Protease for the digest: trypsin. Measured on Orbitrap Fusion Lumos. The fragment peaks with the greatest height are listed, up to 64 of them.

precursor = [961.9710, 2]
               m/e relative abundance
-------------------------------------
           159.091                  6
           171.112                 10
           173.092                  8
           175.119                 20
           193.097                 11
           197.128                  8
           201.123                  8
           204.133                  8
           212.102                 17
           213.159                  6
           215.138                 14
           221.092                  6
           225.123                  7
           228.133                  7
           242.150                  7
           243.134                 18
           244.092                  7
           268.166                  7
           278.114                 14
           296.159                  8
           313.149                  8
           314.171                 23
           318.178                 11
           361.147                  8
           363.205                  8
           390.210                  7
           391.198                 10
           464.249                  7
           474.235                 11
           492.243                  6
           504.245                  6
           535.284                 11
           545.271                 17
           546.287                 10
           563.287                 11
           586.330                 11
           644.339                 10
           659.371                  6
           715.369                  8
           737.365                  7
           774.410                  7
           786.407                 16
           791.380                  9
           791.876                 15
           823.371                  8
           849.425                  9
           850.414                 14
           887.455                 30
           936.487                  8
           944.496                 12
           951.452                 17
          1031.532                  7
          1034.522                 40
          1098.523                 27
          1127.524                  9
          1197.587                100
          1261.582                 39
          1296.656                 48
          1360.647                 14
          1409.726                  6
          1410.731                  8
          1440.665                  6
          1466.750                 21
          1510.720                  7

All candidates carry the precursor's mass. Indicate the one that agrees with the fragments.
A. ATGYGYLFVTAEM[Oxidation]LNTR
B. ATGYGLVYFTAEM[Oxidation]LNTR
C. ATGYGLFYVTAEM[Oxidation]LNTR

B, i.e. ATGYGLVYFTAEM[Oxidation]LNTR. For the b and y ions, the match counts are 7 for A, 10 for B and 8 for C.

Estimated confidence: confident, 99%
Peak identities:
ion	m/z
b2+	173.092
y1+	175.119
b3-H2O+	212.102
internal GYG	278.114
y3+	390.210
internal GYGL	391.198
a6+	535.284
b6-H2O+	545.271
b6+	563.287
y5-CH4SO+	586.330
b7-H2O+	644.339
y6-CH4SO+	715.369
y12++	737.365
y7-CH4SO+	786.407
y7+	850.414
y8-CH4SO+	887.455
y8+	951.452
y9-CH4SO+	1034.522
y9+	1098.523
y10-CH4SO+	1197.587
y10+	1261.582
y11-CH4SO+	1296.656
y11+	1360.647